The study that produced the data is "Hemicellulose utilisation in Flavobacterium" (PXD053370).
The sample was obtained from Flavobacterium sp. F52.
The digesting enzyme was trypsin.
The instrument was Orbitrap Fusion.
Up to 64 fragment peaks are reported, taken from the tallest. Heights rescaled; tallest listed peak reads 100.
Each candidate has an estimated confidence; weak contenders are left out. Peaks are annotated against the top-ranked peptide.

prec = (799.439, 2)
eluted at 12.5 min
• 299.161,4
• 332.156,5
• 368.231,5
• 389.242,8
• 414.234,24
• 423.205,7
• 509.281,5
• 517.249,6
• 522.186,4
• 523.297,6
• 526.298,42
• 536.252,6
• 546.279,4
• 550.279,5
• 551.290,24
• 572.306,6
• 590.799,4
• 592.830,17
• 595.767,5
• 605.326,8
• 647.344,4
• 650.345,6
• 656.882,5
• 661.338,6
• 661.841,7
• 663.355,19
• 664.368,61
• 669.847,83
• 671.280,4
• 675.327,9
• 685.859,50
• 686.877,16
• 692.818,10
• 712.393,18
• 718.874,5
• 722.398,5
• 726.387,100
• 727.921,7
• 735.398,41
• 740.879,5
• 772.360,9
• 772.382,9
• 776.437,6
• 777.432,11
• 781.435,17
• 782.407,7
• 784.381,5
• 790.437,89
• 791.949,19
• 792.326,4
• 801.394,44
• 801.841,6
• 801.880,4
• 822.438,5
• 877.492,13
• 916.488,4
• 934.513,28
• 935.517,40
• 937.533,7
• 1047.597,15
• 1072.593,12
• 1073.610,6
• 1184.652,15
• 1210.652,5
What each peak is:
726.387	b13++
790.437	prec-H2O++
669.847	b12++
664.368	b6+
685.859	y12++
526.298	y4+
735.398	y13++
935.517	b9+
934.513	y8+
414.234	b4+
551.290	b5+
663.355	y5+
592.830	y10++
1047.597	y9+
1184.652	y10+
877.492	y7+
1072.593	b10+
389.242	y3+
605.326	b11++
661.841	b12-NH3++ iso1
776.437	y6+
650.345	y11++
661.338	b12-NH3++
517.249	int IHHE
523.297	a5+
509.281	y4-NH3+
822.438	b8+
647.344	b6-NH3+
916.488	y8-H2O+
Proposed peptide: KVADHIGTIHHEIK (50%) or KVADHLGTIHHEIK (50%)
Observed mass: 1596.863 Da